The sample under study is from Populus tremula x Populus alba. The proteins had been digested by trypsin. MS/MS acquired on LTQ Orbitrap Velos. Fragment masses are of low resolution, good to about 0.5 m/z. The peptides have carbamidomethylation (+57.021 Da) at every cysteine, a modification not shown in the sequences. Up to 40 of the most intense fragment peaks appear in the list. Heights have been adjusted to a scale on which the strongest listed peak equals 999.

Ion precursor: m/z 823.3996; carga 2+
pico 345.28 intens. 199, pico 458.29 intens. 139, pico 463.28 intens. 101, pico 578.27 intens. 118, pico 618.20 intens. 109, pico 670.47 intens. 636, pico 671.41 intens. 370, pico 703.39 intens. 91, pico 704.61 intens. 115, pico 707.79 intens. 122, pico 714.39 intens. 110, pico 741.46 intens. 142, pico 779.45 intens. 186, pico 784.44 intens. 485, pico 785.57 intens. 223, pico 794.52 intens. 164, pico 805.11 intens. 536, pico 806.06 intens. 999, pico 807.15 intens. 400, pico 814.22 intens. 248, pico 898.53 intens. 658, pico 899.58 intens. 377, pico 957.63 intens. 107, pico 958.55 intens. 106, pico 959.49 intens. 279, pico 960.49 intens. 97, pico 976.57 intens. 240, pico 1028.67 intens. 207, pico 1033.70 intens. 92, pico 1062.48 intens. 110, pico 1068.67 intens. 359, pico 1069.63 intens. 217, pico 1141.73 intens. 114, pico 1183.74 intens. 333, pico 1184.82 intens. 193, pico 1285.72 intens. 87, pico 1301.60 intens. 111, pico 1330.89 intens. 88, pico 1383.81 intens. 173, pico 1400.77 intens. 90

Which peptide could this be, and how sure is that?
SNNFDGLNNPDIVAR
Probability: 0.99

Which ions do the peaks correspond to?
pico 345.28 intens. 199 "y3+", pico 458.29 intens. 139 "y4+", pico 463.28 intens. 101 "b4+", pico 578.27 intens. 118 "b5+", pico 618.20 intens. 109 "b6-NH3+", pico 670.47 intens. 636 "y6+", pico 671.41 intens. 370 "none", pico 703.39 intens. 91 "none", pico 704.61 intens. 115 "none", pico 707.79 intens. 122 "none", pico 714.39 intens. 110 "none", pico 741.46 intens. 142 "none", pico 779.45 intens. 186 "none", pico 784.44 intens. 485 "y7+", pico 785.57 intens. 223 "y7+ isotope", pico 794.52 intens. 164 "none", pico 805.11 intens. 536 "none", pico 806.06 intens. 999 "none", pico 807.15 intens. 400 "none", pico 814.22 intens. 248 "none", pico 898.53 intens. 658 "y8+", pico 899.58 intens. 377 "y8+ isotope", pico 957.63 intens. 107 "none", pico 958.55 intens. 106 "none", pico 959.49 intens. 279 "b9-NH3+", pico 960.49 intens. 97 "b9-NH3+ isotope", pico 976.57 intens. 240 "b9+", pico 1028.67 intens. 207 "none", pico 1033.70 intens. 92 "none", pico 1062.48 intens. 110 "none", pico 1068.67 intens. 359 "y10+", pico 1069.63 intens. 217 "y10+ isotope", pico 1141.73 intens. 114 "none", pico 1183.74 intens. 333 "y11+", pico 1184.82 intens. 193 "y11+ isotope", pico 1285.72 intens. 87 "none", pico 1301.60 intens. 111 "b12+", pico 1330.89 intens. 88 "y12+", pico 1383.81 intens. 173 "none", pico 1400.77 intens. 90 "b13+"

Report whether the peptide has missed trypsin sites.
Zero.

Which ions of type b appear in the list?
b4, b5, b9, b12 and b13.

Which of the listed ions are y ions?
y3, y4, y6, y7, y8, y10, y11 and y12.